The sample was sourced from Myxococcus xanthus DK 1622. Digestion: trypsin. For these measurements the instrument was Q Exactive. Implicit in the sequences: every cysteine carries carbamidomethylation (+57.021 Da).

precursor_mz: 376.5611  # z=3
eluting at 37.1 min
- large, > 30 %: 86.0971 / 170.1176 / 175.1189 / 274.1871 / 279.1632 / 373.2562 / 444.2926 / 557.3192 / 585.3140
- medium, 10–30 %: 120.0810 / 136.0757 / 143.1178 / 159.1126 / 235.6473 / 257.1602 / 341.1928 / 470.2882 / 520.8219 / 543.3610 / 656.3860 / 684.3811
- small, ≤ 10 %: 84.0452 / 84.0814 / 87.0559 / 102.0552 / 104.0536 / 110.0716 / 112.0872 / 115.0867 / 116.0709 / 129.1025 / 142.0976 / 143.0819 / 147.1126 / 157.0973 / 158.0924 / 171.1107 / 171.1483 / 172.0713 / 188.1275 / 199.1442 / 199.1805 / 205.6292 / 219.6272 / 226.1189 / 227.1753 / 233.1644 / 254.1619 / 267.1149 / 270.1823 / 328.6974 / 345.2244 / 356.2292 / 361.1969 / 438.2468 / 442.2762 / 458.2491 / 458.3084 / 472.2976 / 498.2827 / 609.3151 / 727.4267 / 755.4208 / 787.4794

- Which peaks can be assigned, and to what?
  444.29 y4
585.31 b5
175.12 y1
373.26 y3
274.19 y2
557.32 a5
120.08 immonium F
684.38 b6
257.16 y2-NH3
341.19 b3
656.39 a6
543.36 y5
520.82 y9++
158.09 y1-NH3
254.16 PR internal
171.15 VV-CO internal
199.14 VV internal
112.09 immonium R-NH3
755.42 b7
472.30 y8++
498.28 PRPF internal
270.18 VAV internal
157.10 a2
787.48 y7
219.63 b4++
727.43 a7
438.25 b4
356.23 y3-NH3

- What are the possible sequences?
  #1 SPRPFVAVVR 99%